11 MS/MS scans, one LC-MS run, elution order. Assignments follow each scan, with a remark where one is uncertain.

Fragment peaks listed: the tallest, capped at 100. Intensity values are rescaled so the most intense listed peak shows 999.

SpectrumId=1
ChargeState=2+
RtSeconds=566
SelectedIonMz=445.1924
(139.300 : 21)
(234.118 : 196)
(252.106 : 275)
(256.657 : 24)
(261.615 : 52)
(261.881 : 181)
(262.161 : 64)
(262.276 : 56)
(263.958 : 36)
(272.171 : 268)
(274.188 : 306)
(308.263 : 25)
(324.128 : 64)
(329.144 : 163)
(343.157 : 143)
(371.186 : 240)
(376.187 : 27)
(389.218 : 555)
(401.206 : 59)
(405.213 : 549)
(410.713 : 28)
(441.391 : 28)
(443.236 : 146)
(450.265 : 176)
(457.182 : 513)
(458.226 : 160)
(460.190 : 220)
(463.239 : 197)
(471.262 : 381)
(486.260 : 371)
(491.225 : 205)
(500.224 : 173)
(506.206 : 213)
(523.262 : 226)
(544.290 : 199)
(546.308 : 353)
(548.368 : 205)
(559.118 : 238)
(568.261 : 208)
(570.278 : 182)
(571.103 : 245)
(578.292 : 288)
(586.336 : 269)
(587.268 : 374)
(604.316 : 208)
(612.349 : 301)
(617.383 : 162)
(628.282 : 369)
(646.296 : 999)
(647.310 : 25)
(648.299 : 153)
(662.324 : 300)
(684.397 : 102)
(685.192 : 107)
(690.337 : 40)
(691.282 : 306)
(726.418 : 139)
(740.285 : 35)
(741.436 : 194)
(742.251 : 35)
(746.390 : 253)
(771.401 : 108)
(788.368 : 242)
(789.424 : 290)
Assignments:
y2: 274.188
y3: 389.218
y4: 486.260
y5: 646.296
y5-H2O: 628.282
Likeliest peptide: ENC[+57.0215]PDVR (0.95)
Monoisotopic mass: 888.3760 Da; Mass error: -6.4 ppm; Neutral mass: 888.370 Da; Order not shown by the fragments: E1-N2, V6-R7

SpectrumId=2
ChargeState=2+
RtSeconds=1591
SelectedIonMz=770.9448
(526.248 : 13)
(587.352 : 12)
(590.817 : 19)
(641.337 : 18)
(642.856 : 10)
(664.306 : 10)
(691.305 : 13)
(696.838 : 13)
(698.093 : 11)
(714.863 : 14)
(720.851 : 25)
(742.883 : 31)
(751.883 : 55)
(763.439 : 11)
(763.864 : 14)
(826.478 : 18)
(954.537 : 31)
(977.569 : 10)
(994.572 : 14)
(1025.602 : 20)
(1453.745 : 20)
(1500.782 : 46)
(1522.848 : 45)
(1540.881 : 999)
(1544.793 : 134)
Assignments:
y5: 587.352
b8: 826.478
b9: 954.537
b12^2+: 641.337
prec: 1540.881
Likeliest peptide: RLIESGAVQVNNLK (0.60)
Neutral mass: 1539.875 Da

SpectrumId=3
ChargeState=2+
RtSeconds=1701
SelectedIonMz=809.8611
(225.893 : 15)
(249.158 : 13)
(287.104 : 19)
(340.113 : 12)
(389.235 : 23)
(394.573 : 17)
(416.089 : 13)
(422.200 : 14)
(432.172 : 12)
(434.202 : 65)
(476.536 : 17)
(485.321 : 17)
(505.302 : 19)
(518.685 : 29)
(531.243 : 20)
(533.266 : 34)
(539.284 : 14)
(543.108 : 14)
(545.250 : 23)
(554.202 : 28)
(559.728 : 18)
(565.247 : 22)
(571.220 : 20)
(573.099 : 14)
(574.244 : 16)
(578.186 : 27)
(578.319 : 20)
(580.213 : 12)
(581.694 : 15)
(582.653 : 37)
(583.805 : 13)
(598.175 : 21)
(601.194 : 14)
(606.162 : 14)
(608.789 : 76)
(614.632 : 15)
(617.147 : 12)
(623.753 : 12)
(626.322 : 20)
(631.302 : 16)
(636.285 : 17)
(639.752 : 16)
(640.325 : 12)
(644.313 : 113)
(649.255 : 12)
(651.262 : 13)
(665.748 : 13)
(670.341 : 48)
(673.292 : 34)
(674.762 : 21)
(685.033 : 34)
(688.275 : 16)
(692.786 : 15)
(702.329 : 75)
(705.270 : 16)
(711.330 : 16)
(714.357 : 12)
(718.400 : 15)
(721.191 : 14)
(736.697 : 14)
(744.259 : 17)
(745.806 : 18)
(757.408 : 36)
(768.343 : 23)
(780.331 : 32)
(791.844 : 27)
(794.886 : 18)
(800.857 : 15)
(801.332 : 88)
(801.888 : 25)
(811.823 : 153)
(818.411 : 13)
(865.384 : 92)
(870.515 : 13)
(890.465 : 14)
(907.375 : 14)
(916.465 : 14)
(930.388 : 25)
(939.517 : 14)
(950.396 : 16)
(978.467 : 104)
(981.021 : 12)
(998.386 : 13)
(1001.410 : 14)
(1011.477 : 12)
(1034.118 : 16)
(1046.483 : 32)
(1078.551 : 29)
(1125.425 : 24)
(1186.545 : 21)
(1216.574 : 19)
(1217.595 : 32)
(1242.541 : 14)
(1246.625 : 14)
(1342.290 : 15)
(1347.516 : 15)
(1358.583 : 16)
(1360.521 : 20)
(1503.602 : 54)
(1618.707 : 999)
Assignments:
y4: 434.202
y5: 533.266
y9: 1046.483
y11: 1216.574
y11^2+: 608.789
b7: 688.275
b12: 1242.541
prec-H2O^2+: 800.857
prec-NH3^2+: 801.332
prec: 1618.707
Likeliest peptide: DTGEGLDNFHVGDSR (0.90)
Monoisotopic mass: 1617.7019 Da; Mass error: +3.5 ppm; Neutral mass: 1617.708 Da; Order not shown by the fragments: D1-E4, G5-L6, N8-H10, D13-R15

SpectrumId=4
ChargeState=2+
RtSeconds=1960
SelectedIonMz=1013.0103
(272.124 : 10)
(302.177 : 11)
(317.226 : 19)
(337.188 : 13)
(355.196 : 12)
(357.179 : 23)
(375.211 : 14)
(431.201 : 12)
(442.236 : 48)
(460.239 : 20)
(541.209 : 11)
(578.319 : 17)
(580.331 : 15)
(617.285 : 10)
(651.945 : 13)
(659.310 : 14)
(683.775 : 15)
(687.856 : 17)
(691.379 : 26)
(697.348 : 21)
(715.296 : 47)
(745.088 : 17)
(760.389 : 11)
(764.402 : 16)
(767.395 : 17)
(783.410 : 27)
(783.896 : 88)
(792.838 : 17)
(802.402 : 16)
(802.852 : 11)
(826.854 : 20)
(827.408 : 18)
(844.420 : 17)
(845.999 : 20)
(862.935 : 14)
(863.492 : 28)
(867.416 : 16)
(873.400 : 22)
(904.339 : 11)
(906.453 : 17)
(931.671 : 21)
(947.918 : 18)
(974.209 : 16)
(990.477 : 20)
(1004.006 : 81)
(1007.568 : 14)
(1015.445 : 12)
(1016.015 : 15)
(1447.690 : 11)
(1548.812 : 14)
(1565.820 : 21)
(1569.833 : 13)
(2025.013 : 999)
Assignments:
y6: 578.319
y15: 1565.820
y15^2+: 783.410
b3: 302.177
b5: 460.239
b9: 802.402
b14: 1447.690
b4-H2O: 355.196
b5-H2O: 442.236
b8-H2O: 697.348
prec-H2O^2+: 1004.006
Likeliest peptide: LTSASPSASFQQEIGSSTVK (0.60)
Neutral mass: 2024.006 Da

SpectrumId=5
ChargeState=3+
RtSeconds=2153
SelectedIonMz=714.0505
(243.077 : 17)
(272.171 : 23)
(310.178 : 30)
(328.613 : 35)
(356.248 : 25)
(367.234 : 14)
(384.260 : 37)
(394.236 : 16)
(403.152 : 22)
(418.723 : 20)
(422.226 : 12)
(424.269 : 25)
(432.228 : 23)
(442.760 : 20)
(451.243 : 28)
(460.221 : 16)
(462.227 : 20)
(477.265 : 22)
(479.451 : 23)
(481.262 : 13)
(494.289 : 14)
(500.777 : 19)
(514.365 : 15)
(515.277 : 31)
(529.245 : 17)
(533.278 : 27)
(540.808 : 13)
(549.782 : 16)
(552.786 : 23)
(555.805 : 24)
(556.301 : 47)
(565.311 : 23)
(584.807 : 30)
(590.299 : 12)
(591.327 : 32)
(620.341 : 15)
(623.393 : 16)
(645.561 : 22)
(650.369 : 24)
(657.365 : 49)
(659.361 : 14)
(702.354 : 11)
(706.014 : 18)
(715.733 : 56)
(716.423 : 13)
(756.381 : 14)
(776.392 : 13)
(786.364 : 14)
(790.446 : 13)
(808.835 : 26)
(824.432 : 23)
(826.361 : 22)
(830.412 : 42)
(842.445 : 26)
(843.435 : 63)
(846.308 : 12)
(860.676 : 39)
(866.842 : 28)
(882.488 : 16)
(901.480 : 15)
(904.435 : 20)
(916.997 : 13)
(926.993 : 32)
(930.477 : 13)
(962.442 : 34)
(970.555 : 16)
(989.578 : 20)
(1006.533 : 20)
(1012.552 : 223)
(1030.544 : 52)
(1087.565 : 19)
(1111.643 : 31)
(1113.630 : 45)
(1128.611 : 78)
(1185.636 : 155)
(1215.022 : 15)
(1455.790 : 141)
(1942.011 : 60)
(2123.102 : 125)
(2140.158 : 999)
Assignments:
y2: 310.178
y4: 494.289
y5: 657.365
y7: 842.445
y9: 1012.552
y10^2+: 556.301
y11^2+: 620.341
y18^2+: 1006.533
b4: 384.260
b8: 901.480
b8^2+: 451.243
b9^2+: 515.277
b10: 1128.611
b11: 1185.636
y4-NH3: 477.265
y16-NH3^2+: 926.993
b4-NH3: 367.234
b6-H2O: 623.393
b10-H2O^2+: 555.805
b11-NH3^2+: 584.807
prec: 2140.158
Likeliest peptide: KAALKEEMQVGINAYALYK (0.50); alternatively KAALKEEMQVGLNAYALYK (0.50)
Leucine and isoleucine cannot be told apart here.
Neutral mass: 2139.130 Da

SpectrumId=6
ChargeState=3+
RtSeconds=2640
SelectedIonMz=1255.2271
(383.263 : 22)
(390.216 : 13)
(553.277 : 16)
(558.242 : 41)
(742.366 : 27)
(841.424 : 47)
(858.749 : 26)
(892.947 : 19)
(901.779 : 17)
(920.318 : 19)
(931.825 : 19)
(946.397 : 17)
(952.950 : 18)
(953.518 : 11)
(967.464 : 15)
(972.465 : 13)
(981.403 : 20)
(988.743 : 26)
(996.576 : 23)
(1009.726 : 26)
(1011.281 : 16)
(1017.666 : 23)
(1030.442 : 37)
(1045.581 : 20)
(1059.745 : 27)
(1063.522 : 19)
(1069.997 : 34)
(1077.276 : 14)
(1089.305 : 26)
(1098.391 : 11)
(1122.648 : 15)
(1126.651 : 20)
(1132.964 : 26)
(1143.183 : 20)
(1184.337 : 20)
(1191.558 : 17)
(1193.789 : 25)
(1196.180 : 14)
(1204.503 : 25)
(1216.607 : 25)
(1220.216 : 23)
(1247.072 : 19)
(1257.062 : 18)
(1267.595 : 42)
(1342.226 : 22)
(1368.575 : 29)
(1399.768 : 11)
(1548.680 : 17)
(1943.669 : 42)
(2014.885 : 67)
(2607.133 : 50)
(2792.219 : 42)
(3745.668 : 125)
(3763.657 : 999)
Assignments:
y3: 390.216
y4: 553.277
y22: 2607.133
y24: 2792.219
b5: 558.242
b7: 742.366
b8: 841.424
b9: 972.465
prec: 3763.657
Likeliest peptide: DVDEVIAVMGQPEDYRIEDEESTSQSNSSYNTR (0.60)
Neutral mass: 3762.659 Da

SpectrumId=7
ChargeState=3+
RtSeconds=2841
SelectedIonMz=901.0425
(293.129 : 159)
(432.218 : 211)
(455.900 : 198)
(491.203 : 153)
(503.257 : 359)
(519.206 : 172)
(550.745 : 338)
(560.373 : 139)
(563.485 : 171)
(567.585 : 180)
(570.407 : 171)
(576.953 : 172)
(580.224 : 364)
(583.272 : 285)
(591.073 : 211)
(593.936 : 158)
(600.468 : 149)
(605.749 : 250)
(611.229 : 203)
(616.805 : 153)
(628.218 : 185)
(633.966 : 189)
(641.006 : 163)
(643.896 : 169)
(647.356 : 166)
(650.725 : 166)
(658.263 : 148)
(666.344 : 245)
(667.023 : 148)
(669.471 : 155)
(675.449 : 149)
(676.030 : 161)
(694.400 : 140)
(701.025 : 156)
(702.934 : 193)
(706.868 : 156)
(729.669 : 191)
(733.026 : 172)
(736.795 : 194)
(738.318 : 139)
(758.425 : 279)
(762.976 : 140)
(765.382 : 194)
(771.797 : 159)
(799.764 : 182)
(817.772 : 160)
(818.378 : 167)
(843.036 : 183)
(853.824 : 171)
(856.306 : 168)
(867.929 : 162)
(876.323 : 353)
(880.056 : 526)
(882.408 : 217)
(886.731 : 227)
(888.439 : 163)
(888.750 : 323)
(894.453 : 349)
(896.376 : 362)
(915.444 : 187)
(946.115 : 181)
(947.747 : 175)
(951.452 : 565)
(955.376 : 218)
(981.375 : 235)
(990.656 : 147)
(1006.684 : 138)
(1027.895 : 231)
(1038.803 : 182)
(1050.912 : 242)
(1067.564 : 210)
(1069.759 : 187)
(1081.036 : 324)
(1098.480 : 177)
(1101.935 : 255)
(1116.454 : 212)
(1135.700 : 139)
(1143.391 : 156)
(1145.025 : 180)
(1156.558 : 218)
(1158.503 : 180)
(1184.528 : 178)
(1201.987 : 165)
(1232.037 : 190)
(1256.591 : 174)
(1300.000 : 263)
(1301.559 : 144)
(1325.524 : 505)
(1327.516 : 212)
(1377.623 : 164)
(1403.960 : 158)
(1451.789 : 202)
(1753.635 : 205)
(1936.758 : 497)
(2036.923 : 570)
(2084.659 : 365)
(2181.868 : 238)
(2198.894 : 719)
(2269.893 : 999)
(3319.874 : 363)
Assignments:
y3: 432.218
y4: 503.257
y6: 765.382
y7: 951.452
b10^2+: 605.749
b11: 1325.524
b12^2+: 736.795
b15: 1936.758
b17: 2198.894
b18: 2269.893
b17-NH3: 2181.868
Likeliest peptide: C[+57.0215]RAENDYATEDFMM[+15.9949]WYVAEQR (0.55); alternatively C[+57.0215]RAENDYATEDFM[+15.9949]MWYVAEQR (0.35)
These differ only in where the modification sits.
Protein: Ferritin (SAMN05444388_109126, A0A1M5S586); Residues: 117-137; Neutral mass: 2700.106 Da

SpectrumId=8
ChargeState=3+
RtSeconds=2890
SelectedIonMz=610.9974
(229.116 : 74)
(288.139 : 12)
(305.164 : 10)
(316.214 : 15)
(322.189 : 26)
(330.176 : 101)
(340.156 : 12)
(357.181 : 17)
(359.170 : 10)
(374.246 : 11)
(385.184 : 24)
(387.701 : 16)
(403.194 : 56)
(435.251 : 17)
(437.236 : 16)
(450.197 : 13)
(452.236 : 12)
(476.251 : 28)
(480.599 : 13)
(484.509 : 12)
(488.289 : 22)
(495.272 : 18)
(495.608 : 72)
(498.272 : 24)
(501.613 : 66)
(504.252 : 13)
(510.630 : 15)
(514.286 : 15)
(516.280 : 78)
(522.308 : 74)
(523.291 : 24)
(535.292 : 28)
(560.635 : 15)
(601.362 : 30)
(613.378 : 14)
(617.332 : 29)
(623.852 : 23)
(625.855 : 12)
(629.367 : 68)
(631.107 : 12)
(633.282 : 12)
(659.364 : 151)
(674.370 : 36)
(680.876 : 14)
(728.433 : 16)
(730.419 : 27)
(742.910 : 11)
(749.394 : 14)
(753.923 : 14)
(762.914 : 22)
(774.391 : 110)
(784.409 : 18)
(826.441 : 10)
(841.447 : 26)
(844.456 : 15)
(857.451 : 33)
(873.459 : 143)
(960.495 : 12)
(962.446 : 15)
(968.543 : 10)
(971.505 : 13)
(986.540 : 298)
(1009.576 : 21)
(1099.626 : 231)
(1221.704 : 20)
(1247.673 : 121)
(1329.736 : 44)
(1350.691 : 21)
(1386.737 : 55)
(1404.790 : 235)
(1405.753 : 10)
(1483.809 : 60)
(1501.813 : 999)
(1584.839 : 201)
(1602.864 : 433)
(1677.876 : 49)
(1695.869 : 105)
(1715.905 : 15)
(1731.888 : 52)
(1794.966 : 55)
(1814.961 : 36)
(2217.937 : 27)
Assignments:
y2: 322.189
y4: 522.308
y5: 659.364
y6: 774.391
y6^2+: 387.701
y7: 873.459
y7^2+: 437.236
y8: 986.540
y9: 1099.626
y10^2+: 623.852
y11^2+: 674.370
y12: 1404.790
y13: 1501.813
y14: 1602.864
y15: 1731.888
b2: 229.116
y2-NH3: 305.164
y8-H2O: 968.543
y11-H2O: 1329.736
y12-H2O: 1386.737
y13-H2O: 1483.809
y13-NH3^2+: 742.910
y14-H2O: 1584.839
y15-H2O^2+: 857.451
int(FIL): 374.246
int(PGTFI): 516.280
int(PGTFIL): 629.367
Likeliest peptide: VETPGTFILVDHSIFR (0.99)
Monoisotopic mass: 1829.9676 Da; Mass error: +1.5 ppm; Neutral mass: 1829.970 Da; Order not shown by the fragments: S13-I14, F15-R16

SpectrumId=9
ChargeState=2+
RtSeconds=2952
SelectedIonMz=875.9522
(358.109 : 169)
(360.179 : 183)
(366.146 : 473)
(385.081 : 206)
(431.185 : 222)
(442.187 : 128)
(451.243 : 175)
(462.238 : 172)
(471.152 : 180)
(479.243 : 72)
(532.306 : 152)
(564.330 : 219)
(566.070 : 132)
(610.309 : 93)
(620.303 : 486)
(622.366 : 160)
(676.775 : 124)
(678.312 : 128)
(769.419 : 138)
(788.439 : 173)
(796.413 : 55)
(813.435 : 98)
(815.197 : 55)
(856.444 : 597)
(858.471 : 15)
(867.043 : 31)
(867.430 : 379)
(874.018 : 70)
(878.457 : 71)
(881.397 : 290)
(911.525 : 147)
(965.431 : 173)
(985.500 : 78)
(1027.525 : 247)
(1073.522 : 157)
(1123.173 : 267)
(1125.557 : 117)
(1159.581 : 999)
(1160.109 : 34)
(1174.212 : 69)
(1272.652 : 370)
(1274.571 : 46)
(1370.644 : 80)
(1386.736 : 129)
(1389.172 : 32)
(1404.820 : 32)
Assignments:
y5: 622.366
y6: 769.419
y7: 856.444
y8: 985.500
y10: 1159.581
y11: 1272.652
b3: 366.146
b12: 1370.644
prec-NH3^2+: 867.430
Likeliest peptide: AM[+15.9949]FILSSESFLQAYK (0.90)
Monoisotopic mass: 1749.8648 Da; Mass error: +14.3 ppm; Neutral mass: 1749.890 Da; Order not shown by the fragments: A1-F3, L11-Q12, A13-K15

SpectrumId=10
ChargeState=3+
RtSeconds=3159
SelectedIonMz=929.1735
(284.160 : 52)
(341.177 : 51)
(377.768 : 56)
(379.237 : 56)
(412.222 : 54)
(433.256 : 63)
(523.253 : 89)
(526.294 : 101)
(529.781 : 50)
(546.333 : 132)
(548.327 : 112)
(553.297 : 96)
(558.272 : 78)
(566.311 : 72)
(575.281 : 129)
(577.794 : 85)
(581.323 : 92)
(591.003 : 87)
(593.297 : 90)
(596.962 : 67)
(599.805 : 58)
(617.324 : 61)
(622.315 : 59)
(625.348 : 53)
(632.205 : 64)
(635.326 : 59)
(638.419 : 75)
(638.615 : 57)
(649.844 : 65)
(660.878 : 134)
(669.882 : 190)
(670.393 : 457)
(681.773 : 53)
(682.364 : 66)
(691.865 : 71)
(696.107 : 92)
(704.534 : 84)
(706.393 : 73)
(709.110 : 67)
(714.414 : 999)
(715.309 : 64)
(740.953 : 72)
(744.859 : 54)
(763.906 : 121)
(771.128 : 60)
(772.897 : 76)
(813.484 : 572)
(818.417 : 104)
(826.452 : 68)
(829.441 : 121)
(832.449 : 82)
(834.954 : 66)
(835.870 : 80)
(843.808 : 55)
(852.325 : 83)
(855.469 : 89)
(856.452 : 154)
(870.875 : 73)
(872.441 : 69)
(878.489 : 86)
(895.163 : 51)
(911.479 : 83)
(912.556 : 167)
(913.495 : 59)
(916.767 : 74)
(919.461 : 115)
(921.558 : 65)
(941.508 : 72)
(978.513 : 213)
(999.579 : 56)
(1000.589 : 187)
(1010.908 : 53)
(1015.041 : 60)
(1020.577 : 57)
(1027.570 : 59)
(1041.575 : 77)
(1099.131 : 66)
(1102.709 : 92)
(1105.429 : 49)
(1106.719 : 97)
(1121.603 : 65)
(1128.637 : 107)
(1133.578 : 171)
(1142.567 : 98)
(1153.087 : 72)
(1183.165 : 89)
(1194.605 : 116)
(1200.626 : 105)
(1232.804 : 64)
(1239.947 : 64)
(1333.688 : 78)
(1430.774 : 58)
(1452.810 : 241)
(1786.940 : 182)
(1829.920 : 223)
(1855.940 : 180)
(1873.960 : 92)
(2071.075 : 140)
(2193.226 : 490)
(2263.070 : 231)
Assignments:
y5: 546.333
y7: 714.414
y8: 813.484
y9: 912.556
y10: 999.579
y11: 1128.637
y13^2+: 669.882
y14: 1452.810
y21: 2193.226
b5: 593.297
b7: 818.417
b8: 919.461
b10: 1133.578
b12: 1333.688
b16: 1786.940
b17: 1873.960
y13-H2O^2+: 660.878
b5-H2O: 575.281
b17-H2O: 1855.940
int(TVNP): 412.222
Likeliest peptide: IYQSTPQTLTTVNPIESVVPALATNK (0.90)
Monoisotopic mass: 2784.4909 Da; Mass error: +2.8 ppm; Protein: Hypothetical lipoprotein (Fjoh_1435, A5FK08); Residues: 117-142; Neutral mass: 2784.499 Da; Order not shown by the fragments: I1-T5, P6-Q7, L9-T10, T11-V12, P14-I15, P20-A21, L22-K26

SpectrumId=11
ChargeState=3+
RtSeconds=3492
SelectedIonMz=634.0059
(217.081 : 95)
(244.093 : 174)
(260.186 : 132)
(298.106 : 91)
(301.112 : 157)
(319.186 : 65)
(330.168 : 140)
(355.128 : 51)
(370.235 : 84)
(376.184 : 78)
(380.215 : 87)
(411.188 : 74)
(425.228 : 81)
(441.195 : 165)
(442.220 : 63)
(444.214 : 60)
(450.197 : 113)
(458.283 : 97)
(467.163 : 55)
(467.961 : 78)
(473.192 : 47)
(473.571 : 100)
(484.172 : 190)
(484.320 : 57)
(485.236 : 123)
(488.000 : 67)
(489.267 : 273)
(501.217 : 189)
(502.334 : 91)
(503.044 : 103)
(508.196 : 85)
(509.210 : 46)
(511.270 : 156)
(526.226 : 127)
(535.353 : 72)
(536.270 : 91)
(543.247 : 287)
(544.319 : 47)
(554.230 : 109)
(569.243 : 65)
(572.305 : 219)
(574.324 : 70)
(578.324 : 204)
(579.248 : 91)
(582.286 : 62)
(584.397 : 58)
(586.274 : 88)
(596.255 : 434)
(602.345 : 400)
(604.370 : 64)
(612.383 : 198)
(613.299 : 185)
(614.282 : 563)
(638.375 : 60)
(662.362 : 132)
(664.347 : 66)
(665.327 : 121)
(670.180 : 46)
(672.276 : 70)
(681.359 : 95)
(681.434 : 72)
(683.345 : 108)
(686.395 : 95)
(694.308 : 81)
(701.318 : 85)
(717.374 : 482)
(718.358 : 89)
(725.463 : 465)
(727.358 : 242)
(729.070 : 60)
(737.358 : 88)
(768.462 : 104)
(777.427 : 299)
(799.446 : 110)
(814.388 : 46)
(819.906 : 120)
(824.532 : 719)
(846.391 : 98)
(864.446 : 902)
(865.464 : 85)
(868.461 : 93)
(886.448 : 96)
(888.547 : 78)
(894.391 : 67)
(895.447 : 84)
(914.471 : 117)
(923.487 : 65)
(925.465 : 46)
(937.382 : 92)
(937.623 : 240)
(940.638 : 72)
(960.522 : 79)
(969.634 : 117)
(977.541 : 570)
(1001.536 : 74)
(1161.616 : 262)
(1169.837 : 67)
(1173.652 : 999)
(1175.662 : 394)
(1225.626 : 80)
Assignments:
y4: 489.267
y5: 602.345
y6: 717.374
y7: 864.446
y8: 977.541
y10: 1173.652
b5: 543.247
b6: 614.282
b7: 727.358
b9: 923.487
y8-NH3: 960.522
y10-H2O^2+: 578.324
b4-H2O: 411.188
int(GEN): 301.112
int(IFD): 376.184
int(PVIFD): 572.305
Likeliest peptide: EIGENAIPVIFDLNDLK (0.99)
Monoisotopic mass: 1898.9989 Da; Mass error: -1.6 ppm; Protein: NAD(P)-dependent dehydrogenase, short-chain alcohol dehydrogenase family (SAMN05444388_12216, A0A1M5W1U9); Residues: 46-62; Neutral mass: 1898.996 Da; Order not shown by the fragments: E1-N5, P8-V9, N14-K17

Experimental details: Sample: Flavobacterium johnsoniae. Protease used: trypsin. The instrument was timsTOF Pro.